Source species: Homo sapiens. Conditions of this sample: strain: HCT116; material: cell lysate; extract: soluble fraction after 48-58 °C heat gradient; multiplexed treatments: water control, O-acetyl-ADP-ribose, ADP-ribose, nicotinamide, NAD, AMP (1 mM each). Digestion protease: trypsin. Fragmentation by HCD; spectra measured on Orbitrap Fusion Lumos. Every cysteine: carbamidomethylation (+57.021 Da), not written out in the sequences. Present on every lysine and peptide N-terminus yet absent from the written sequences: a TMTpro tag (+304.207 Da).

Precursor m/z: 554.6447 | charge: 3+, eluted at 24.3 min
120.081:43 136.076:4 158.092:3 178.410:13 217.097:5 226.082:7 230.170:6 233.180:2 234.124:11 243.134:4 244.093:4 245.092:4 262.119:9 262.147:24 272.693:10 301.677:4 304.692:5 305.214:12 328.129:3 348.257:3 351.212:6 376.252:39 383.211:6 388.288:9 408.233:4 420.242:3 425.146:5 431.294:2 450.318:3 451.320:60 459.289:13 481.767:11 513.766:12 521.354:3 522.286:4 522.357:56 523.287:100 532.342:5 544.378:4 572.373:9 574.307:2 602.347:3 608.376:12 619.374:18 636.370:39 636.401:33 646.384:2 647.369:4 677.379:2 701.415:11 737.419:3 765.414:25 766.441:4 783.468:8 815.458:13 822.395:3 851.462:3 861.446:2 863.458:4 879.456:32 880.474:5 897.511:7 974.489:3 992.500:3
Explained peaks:
m/z 120.081: imm F
m/z 226.082: internal EN-H2O
m/z 234.124: internal NF-CO
m/z 243.134: internal IE
m/z 244.093: internal EN
m/z 262.119: internal NF
m/z 305.214: cleaved tag
m/z 348.257: a1
m/z 376.252: b1
m/z 451.320: y1
m/z 459.289: b2-CH4SO
m/z 522.357: y2
m/z 523.287: b2
m/z 572.373: b3-CH4SO
m/z 608.376: a3
m/z 619.374: y3-NH3
m/z 636.370: b3
m/z 636.401: y3
m/z 701.415: b4-CH4SO
m/z 737.419: a4
m/z 765.414: b4
m/z 766.441: y4-NH3
m/z 783.468: y4
m/z 815.458: b5-CH4SO
m/z 851.462: a5
m/z 861.446: b5-H2O
m/z 879.456: b5
m/z 897.511: y5
Possible sequences:
#1 AM(+15.99)IENFNAK, very high
Modifications: oxidation on M2; Molecular formula: C61[13C]14H122N14[15N]4O21S; Precursor error: +1.1 ppm; Intensity explained: 75%; Neutral mass: 1660.912 Da